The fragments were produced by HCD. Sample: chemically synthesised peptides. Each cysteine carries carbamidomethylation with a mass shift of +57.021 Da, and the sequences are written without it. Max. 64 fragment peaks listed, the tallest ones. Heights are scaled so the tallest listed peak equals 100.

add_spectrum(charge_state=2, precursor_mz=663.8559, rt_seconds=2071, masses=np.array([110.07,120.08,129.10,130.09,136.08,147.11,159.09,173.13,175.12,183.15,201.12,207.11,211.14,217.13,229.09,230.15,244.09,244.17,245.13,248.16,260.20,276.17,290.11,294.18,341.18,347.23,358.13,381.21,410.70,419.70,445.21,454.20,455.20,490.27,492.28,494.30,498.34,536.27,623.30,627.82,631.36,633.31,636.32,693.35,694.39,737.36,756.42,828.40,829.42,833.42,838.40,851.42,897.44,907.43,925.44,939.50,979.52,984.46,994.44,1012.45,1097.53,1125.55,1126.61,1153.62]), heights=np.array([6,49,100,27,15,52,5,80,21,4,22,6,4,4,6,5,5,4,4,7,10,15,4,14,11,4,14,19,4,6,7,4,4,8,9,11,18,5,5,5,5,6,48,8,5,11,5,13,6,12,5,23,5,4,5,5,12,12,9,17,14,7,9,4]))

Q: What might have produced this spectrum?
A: SIFKNNEISFK
Estimated confidence: confident
Not ruled out: none close

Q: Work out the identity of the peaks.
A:
- immonium F, 120.08
- y1-H2O, 129.10
- y1-NH3, 130.09
- y1, 147.11
- a2, 173.13
- b2, 201.12
- y2-H2O, 276.17
- y2, 294.18
- y3, 381.21
- y8²⁺, 490.27
- y4, 494.30
- b7, 833.42
- y7, 851.42
- y8, 979.52
- y9, 1126.61